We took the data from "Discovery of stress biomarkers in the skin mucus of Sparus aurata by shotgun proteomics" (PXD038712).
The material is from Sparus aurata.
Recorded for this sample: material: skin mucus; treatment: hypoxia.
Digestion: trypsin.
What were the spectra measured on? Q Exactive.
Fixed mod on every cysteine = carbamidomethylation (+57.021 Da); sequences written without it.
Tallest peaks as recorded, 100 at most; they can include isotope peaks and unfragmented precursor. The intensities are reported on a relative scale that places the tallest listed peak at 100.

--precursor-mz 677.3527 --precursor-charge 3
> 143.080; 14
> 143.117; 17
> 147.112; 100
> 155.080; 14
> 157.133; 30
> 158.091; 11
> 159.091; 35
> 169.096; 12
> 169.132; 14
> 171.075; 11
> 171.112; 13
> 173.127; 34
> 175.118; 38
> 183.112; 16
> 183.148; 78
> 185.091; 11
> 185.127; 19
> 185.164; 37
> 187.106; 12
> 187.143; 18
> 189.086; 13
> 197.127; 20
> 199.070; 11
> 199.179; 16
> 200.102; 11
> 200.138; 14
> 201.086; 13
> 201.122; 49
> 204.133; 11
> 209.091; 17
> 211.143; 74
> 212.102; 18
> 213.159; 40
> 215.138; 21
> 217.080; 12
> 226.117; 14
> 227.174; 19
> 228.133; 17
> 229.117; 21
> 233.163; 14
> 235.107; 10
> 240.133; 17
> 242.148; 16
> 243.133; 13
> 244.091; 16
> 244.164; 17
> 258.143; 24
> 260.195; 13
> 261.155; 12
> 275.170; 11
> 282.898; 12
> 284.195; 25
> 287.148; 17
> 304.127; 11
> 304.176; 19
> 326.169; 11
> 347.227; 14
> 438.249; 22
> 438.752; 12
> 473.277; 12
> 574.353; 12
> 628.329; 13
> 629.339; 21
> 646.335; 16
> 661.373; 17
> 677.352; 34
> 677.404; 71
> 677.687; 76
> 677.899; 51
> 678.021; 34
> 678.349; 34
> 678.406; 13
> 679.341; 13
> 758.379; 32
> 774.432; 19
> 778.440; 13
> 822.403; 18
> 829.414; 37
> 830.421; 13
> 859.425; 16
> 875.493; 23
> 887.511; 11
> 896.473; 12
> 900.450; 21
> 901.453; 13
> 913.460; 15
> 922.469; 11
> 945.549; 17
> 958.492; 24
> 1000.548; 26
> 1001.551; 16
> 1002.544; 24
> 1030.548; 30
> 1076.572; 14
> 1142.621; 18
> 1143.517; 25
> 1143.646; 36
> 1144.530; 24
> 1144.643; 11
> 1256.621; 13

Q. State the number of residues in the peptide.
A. 17 residues in total.

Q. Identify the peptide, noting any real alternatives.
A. FRPIDEAAQDLKEELQK, 0.90

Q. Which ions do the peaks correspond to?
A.
147.112  y1
258.143  y2-NH3
275.170  y2
287.148  b2-NH3
304.176  b2
326.169  internal PID
628.329  y5-H2O
629.339  b5
646.335  y5
677.352  p^3
677.687  p^3 M+1
678.021  p^3 M+2
678.349  p^3 M+3
758.379  b6
774.432  y6
829.414  b7
830.421  b7 M+1
887.511  y7
900.450  b8
901.453  b8 M+1
1002.544  y8
1256.621  b11

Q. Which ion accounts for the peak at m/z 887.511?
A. m/z 887.511 = y7; the last 7 residues (LKEELQK), charge 1+.

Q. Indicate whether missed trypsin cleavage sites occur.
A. Uncut after K12; total 1.

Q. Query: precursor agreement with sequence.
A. The theoretical m/z is 677.3566, which gives an error of -5.8 ppm.

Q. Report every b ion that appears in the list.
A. b2, b5, b6, b7, b8 and b11.